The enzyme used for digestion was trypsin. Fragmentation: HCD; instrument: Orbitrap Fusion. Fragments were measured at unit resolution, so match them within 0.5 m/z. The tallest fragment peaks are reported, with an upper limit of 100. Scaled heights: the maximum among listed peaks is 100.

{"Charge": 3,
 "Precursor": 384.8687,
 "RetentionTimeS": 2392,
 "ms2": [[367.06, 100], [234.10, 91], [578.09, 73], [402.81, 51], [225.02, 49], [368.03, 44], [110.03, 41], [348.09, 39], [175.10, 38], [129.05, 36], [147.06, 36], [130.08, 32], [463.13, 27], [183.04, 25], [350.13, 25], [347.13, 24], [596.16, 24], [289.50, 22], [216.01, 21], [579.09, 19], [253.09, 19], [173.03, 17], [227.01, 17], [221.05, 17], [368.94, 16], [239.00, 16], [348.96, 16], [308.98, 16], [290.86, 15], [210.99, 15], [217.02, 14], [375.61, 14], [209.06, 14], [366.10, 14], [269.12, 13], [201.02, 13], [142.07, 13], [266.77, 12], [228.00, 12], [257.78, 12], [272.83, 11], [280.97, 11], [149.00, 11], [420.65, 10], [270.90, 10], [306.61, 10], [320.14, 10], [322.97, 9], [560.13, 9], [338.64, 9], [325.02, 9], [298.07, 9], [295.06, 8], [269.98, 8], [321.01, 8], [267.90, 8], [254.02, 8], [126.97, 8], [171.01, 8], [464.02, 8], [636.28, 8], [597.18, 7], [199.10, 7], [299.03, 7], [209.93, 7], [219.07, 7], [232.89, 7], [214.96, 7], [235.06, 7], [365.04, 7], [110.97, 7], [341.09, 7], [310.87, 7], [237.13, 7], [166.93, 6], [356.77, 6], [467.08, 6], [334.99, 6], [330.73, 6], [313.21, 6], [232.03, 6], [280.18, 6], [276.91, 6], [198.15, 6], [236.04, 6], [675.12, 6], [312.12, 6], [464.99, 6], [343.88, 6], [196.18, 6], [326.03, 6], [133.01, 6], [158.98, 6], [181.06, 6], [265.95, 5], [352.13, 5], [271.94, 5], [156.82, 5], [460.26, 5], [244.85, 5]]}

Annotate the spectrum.
y1 +K (147.06); y2 +S (234.10); b3 +EVH (366.10); b5 +DD (596.16); y1-H2O (129.05); b3-H2O (348.09); a2 (201.02); y3 or b6^2 (347.13); b4-H2O or y8^2 (463.13); imm. H (110.03); b5 M+1 (597.18)

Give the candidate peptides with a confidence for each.
EVHDDPLISK, probability 99%

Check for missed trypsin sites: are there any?
No missed cleavages.

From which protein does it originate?
Probable UDP-N-acetylglucosamine--peptide N-acetylglucosaminyltransferase SPINDLY (SPY, Q96301), residues 861 to 870; it is shared, with other genes numbering 3.